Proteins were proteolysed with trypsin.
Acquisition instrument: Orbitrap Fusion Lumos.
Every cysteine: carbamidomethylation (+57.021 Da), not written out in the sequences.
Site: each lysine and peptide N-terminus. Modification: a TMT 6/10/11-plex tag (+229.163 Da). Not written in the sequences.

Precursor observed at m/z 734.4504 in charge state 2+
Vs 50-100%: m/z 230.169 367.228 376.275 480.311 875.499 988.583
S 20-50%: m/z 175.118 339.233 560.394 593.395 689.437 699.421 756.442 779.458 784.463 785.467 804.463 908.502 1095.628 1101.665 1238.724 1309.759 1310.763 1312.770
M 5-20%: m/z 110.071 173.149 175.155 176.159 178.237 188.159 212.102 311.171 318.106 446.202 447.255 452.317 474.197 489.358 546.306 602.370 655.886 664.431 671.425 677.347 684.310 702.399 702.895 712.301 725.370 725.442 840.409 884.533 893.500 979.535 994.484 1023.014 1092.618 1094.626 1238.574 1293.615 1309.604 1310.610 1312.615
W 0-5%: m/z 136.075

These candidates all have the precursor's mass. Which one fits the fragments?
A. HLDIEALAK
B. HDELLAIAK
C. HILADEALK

Which one? C, HILADEALK. Matched b and y ion counts: 8 for A, 6 for B and 16 for C.

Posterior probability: 99%
Annotation: imm H = 110.07 | whole tag = 230.17 | a1+ = 339.23 | b1+ = 367.23 | y1+ = 376.28 | a2+ = 452.32 | b2+ = 480.31 | y2+ = 489.36 | y3+ = 560.39 | b3+ = 593.40 | b4+ = 664.43 | y4-H2O+ = 671.43 | y4+ = 689.44 | p-H2O++ = 725.44 | b5+ = 779.46 | y5+ = 804.46 | y6+ = 875.50 | b6+ = 908.50 | b7+ = 979.54 | y7+ = 988.58 | b8+ = 1092.62 | y8+ = 1101.67